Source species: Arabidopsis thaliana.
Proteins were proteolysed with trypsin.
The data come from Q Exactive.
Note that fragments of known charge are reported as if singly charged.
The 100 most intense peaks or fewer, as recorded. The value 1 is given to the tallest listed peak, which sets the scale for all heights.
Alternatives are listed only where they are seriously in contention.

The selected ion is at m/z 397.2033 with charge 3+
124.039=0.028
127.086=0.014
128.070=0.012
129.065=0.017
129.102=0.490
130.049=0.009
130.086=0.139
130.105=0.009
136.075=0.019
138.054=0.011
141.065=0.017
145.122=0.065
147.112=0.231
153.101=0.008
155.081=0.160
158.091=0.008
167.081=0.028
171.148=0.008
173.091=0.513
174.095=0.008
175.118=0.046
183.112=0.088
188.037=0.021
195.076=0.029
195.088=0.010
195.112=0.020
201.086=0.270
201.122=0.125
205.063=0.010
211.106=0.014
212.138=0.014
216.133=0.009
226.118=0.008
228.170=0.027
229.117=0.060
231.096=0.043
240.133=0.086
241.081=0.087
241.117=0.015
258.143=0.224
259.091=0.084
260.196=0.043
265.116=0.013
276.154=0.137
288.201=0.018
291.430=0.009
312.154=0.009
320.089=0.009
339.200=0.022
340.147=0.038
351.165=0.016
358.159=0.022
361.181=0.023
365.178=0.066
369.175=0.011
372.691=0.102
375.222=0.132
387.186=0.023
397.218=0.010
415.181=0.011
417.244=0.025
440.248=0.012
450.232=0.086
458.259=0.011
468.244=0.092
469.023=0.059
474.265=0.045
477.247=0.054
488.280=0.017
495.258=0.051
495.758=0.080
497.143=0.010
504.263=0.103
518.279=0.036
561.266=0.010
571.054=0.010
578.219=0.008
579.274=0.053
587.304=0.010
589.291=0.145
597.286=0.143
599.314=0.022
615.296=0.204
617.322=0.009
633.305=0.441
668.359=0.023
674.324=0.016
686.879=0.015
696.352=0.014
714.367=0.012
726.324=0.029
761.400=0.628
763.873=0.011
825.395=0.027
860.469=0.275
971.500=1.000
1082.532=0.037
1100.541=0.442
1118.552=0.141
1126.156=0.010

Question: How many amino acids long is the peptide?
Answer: It has 10 residues.

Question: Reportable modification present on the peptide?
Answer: No reportable modification.

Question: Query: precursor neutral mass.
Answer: Neutral mass = 3 × (m/z − 1.00728) = 1188.588 Da.

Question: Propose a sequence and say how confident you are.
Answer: AEEVKEEVEK, probability 99%

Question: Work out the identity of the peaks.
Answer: 147.112 y1 +K; 276.154 y2 +E; 375.222 y3 +V; 504.263 y4 +E; 633.305 y5 +E; 761.400 y6 +K; 860.469 y7 +V; 495.258 y8++ +E; 1118.552 y9 +E; 201.086 b2 +AE; 129.102 y1-H2O; 130.086 y1-NH3; 258.143 y2-H2O; 615.296 y5-H2O; 372.691 y6-NH3++; 971.500 y8-H2O; 1100.541 y9-H2O; 173.091 a2; 201.122 int EV-CO; 211.106 int EV-H2O; 228.170 int VK; 229.117 int EV; 231.096 int EE-CO; 241.081 int EE-H2O; 259.091 int EE; 340.147 int EEV-H2O; 358.159 int EEV; 369.175 int KEE-H2O; 387.186 int KEE; 130.105 y1-H2O 13C; 174.095 a2 13C

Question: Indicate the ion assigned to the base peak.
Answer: The identity of the m/z 971.500 peak is y8-H2O: the last 8 residues (EVKEEVEK), charge 1+ after loss of water.

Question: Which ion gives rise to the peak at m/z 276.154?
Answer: Assignment for m/z 276.154: y2, i.e. the last 2 residues (EK), charge 1+.

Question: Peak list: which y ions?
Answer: y1, y2, y3, y4, y5, y6, y7, y8 and y9.

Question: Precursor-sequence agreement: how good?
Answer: Error in ppm: +0.6 (calculated m/z 397.2031).